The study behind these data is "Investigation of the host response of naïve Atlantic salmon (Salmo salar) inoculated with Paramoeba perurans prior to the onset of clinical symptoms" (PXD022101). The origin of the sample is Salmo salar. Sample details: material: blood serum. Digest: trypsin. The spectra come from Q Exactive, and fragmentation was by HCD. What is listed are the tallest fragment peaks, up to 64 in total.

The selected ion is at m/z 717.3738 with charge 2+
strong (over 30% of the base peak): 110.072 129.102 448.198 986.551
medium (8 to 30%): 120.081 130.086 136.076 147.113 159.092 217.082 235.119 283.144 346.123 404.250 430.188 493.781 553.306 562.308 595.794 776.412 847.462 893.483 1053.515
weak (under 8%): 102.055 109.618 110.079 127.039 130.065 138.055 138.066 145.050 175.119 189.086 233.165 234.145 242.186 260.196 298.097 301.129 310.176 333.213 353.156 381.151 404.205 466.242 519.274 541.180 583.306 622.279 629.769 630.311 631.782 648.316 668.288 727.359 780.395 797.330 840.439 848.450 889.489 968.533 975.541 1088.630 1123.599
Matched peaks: y1 at 147.113, y2 at 260.196, y4 at 404.250, y5 at 519.274, y6 at 648.316, y7 at 776.412, y8 at 889.489, y9 at 986.551, y9^2 at 493.781, y10 at 1123.599, y10^2 at 562.308, b3 at 448.198, y1-H2O at 129.102, y1-NH3 at 130.086, y2-H2O at 242.186, y6-H2O at 630.311, y9-H2O at 968.533, y10-H2O^2 at 553.306, b3-H2O at 430.188, a2 at 283.144, internal HP at 235.119, internal YH at 301.129, internal PLKED at 583.306, imm E at 102.055, imm H at 110.072, imm F at 120.081, imm Y at 136.076
Top hit: FYHPLKEDGSLK
P(correct): 99%
Modified residues: none | Molecular formula: C67H100N16O19 | Calculated monoisotopic mass: 1432.7351 Da | Precursor mass error: -1.4 ppm | Matched intensity: 68% | Cleavages seen: 9 of 11 | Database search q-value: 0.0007 | Protein match: LOW QUALITY PROTEIN: complement C3 (LOC106586139, A0A1S3PMF1) | Protein positions: 1478-1489 | Protein's organism: Salmo salar | Observed mass: 1432.733 Da | Stretches of unproven order: F1-Y2, G9-S10
Probable co-eluting peptide: GGEHC[Carbamidomethyl]INTVGSFR, 2+, precursor 717.33. Ions: y1 at 175.119, b4 at 381.151, y4 at 466.242, b5 at 541.180, y7 at 780.395, y8 at 893.483, y9 at 1053.515